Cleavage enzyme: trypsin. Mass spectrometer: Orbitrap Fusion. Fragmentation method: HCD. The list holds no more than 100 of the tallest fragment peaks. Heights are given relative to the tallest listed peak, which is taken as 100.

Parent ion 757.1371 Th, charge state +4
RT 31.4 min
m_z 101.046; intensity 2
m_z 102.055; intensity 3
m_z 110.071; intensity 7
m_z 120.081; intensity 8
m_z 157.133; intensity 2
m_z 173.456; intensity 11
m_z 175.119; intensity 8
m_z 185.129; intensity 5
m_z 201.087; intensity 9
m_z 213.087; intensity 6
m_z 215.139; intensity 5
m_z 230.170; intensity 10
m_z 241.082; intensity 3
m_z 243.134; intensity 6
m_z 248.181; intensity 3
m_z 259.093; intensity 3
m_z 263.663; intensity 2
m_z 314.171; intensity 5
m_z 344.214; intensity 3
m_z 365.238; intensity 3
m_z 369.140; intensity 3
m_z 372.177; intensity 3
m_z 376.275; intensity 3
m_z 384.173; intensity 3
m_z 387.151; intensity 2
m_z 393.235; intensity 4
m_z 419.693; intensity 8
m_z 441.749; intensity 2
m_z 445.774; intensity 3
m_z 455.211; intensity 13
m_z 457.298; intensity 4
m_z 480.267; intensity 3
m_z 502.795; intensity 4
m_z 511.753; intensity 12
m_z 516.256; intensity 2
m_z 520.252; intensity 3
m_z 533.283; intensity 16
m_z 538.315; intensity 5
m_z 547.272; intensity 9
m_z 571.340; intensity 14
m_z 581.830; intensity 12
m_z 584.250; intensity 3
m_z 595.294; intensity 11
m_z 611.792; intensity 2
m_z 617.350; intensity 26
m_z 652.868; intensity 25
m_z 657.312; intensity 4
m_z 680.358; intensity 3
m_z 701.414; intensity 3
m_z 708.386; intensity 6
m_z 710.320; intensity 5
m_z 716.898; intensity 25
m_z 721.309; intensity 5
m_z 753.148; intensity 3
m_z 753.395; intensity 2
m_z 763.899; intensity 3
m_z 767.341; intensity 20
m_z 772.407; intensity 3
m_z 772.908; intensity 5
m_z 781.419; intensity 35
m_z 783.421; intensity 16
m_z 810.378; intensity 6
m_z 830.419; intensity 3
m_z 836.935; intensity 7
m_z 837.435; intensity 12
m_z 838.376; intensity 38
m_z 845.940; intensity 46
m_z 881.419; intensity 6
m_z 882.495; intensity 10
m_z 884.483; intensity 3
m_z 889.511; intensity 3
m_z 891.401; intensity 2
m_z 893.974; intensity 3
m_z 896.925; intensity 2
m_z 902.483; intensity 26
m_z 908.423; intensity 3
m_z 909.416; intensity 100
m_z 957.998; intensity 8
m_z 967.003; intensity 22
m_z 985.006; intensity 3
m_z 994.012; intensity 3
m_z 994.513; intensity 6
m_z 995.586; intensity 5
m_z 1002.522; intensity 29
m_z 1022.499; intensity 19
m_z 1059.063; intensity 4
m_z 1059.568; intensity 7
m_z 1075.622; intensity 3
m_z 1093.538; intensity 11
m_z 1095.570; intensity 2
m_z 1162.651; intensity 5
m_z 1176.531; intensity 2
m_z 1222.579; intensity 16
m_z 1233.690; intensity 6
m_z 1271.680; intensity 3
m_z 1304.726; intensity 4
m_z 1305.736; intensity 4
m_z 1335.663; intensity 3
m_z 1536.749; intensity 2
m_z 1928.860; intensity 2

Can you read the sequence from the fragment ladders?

Precursor: m/z 757.1371; charge: 4+; neutral mass: 3024.519 Da.

y ladder from the C-terminus, baseline water + proton = 19.018:
y1 175.119: +156.101 = R
y(n) 533.283: +358.164 = unidentified residues
y(n) 1075.622: +542.339 = unidentified residues
y(n) 1162.651: +87.029 = S
y(n) 1233.690: +71.039 = A
y(n) 1304.726: +71.036 = A
Gap between the last y ion and the whole peptide (MH+): 1720.80 = unidentified residues

For the b series, read from the N-terminus and start from a proton (1.007):
b1 393.235: +392.228 = Y with the terminal +229.16
b2 480.267: +87.032 = S
b3 595.294: +115.027 = tentatively D
b4 710.320: +115.026 = D
b5 767.341: +57.021 = G
b6 838.376: +71.035 = A
b7 909.416: +71.040 = A
b8 1022.499: +113.083 = L/I
b9 1093.538: +71.039 = A
b10 1222.579: +129.041 = E
b11 1335.663: +113.084 = L/I

From b 1335.663, y 1304.726 and the neutral mass: 386.14 = unidentified residues

Together the steps give (+229.16)-YS<115.027>DGAALAEL<386.14>AAS<542.339><358.164>R, with each open stretch written as its mass. L is written for L/I.

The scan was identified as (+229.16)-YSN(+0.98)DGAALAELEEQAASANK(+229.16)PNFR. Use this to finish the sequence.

Gap 115.027 -> N(+0.98) (115.027)
Gap 386.14 -> EEQ (386.144)
Gap 542.339 -> ANK(+229.16) (542.338)
Gap 358.164 -> PNF (358.164)
The peptide's calculated mass is 3024.519 Da.

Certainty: 99%
Annotated peaks: 102.055: immonium E; 120.081: immonium F; 157.133: int(AL-CO); 175.119: y1; 185.129: int(AL); 201.087: int(AE); 215.139: int(EL-CO); 230.170: intact tag; 241.082: int(EE-H2O); 243.134: int(EL); 259.093: int(EE); 314.171: int(LAE); 365.238: a1; 369.140: int(EEQ-H2O); 372.177: int(ELE); 387.151: int(EEQ); 393.235: b1; 445.774: y5(2+); 480.267: b2; 502.795: y6(2+); 516.256: y4-NH3; 533.283: y4; 538.315: y7(2+); 581.830: y8(2+); 595.294: b3; 617.350: y9(2+); 652.868: y10(2+); 708.386: y11-NH3(2+); 710.320: b4; 716.898: y11(2+); 767.341: b5; 772.407: y12-H2O(2+); 772.908: y12-NH3(2+); 781.419: y12(2+); 810.378: a6; 836.935: y13-H2O(2+); 837.435: y13-H2O(2+)+i; 838.376: b6; 845.940: y13(2+); 881.419: a7; 891.401: b7-H2O; 893.974: y14-NH3(2+); 902.483: y14(2+); 909.416: b7; 957.998: y15-H2O(2+); 967.003: y15(2+); 994.012: y16-NH3(2+); 1002.522: y16(2+); 1022.499: b8; 1059.063: y17(2+); 1059.568: y17(2+)+i; 1075.622: y7; 1093.538: b9; 1162.651: y8; 1222.579: b10; 1233.690: y9; 1304.726: y10; 1305.736: y10+i; 1335.663: b11